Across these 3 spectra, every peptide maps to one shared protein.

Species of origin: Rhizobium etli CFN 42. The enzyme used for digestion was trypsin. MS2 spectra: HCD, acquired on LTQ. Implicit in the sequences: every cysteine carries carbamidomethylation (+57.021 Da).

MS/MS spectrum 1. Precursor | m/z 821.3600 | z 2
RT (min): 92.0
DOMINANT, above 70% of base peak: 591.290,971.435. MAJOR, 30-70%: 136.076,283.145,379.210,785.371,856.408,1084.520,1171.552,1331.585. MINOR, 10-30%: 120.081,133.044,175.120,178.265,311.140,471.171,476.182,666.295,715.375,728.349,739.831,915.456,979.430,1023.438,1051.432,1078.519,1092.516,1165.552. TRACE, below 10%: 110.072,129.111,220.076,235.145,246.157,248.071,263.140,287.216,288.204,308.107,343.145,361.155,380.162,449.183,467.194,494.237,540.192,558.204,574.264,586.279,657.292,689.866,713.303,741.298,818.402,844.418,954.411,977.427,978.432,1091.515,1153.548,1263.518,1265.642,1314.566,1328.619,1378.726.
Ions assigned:
591.290  y5+
971.435  y9+
856.408  y8+
379.210  y3+
283.145  a2+
1171.552  y11+
1331.585  y12+
785.371  y7+
136.076  immonium Y
1084.520  y10+
311.140  b2+
666.295  y12++
133.044  immonium C(cam)
471.171  b3+
728.349  y6+
175.120  y1+
1023.438  a9+
1051.432  b9+
120.081  immonium F
476.182  CSLD internal
739.831  y13++
248.071  CS internal
308.107  FC internal
343.145  CSL-H2O internal
586.279  y11++
1263.518  b11+
574.264  y5-NH3+
1314.566  y12-NH3+
494.237  y4+
361.155  CSL internal
540.192  b4-H2O+
1153.548  y11-H2O+
110.072  immonium H
220.076  CS-CO internal
954.411  y9-NH3+
558.204  b4+
657.292  y12-H2O++
Possible identities:
1) YFCSLDAGHPDGFR (confidence 0.99)

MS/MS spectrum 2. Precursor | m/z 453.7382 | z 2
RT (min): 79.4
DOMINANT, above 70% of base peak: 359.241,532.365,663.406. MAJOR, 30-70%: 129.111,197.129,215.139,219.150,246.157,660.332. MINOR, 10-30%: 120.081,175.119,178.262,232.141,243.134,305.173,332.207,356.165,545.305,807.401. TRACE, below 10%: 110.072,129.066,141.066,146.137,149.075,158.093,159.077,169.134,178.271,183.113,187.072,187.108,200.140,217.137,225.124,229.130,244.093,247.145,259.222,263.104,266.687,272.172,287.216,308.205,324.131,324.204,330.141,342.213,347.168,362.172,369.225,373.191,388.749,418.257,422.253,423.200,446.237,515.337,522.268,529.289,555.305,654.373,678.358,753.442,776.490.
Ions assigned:
660.332  y6+
219.150  a2+
175.119  y1+
232.141  y2+
120.081  immonium F
807.401  y7+
545.305  y5+
362.172  b3+
446.237  y4+
247.145  b2+
347.168  y3+
158.093  y1-NH3+
330.141  y3-NH3+
Possible identities:
1) VFDVVDGR (confidence 0.99)
Probably mixed in: GEVEGHVVWPPR (3+, m/z 454.57): b2+ 187.072, y2+ 272.172, y3+ 369.225, y4+ 555.305, y5+ 654.373, y6+ 753.442

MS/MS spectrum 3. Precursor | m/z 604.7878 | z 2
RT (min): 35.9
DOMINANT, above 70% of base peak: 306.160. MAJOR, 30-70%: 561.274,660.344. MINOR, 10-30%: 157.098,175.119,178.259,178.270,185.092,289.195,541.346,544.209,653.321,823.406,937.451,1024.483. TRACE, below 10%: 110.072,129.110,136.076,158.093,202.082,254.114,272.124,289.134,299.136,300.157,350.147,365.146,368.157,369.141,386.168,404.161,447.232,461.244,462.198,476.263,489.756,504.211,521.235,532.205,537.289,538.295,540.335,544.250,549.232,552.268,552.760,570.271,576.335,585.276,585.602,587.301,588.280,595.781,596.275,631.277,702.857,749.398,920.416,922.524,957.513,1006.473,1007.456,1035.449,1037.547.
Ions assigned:
561.274  y5+
660.344  y6+
1024.483  y9+
823.406  y7+
175.119  y1+
157.098  a2+
937.451  y8+
185.092  b2+
447.232  y4+
596.275  prec-NH3++
254.114  b3-H2O+
549.232  b5+
386.168  b4+
368.157  b4-H2O+
521.235  a5+
595.781  prec-H2O++
552.760  y10-NH3++
532.205  b5-NH3+
1007.456  y9-NH3+
272.124  b3+
369.141  b4-NH3+
544.250  y5-NH3+
365.146  SNY internal
202.082  SN internal
299.136  PSN internal
462.198  PSNY internal
158.093  y1-NH3+
136.076  immonium Y
920.416  y8-NH3+
631.277  b6-NH3+
1006.473  y9-H2O+
552.268  y10-H2O++
Possible identities:
1) SPSNYVNGNTR (confidence 0.99)

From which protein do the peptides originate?
Gluconolactonase protein (RHE_CH03704, Q2K3X7).

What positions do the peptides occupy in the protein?
SPSNYVNGNTR (70-80), VFDVVDGR (208-215), YFCSLDAGHPDGFR (222-235).

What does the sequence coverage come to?
11% (33 of 303 residues).